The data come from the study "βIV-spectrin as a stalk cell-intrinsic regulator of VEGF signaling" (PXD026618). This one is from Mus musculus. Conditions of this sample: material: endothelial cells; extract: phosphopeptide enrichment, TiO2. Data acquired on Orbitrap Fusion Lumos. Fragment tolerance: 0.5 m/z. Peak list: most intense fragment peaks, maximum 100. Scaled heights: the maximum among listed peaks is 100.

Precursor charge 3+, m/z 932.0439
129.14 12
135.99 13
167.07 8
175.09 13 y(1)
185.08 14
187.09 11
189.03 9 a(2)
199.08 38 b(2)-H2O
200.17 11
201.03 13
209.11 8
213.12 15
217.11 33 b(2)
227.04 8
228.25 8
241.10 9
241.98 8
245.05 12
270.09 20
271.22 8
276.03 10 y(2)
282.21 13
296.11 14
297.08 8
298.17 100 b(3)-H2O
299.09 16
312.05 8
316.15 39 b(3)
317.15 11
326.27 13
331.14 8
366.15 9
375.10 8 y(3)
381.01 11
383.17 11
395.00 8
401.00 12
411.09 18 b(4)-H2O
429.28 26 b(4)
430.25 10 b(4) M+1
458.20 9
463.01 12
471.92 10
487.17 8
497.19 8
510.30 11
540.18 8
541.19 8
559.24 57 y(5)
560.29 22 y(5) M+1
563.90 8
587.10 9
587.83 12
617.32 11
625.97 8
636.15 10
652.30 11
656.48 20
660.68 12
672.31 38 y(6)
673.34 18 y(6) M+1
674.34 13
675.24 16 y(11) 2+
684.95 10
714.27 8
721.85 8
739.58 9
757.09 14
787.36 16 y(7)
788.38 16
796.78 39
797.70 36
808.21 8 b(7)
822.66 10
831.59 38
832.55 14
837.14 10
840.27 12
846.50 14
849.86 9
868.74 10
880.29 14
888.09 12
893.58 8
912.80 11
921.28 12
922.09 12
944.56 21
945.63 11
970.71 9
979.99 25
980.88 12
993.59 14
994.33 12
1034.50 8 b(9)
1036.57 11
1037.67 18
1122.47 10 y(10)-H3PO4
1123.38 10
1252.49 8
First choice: DTVIIVS(+79.97)EPS(+79.97)EDEES(+79.97)HDLPSVTR
Posterior probability: 0.99
Mods: phosphorylation on S7, phosphorylation on S10 and phosphorylation on S15
Chemical formula: C107H175N28O53P3
Mass error: +1.0 ppm
Matched intensity: 34%
From protein: SWI/SNF-related matrix-associated actin-dependent regulator of chromatin subfamily A containing DEAD/H box 1 (Smarcad1, Q04692)
Residues: 118-140
Protein's organism: Mus musculus
Precursor neutral mass: 2793.110 Da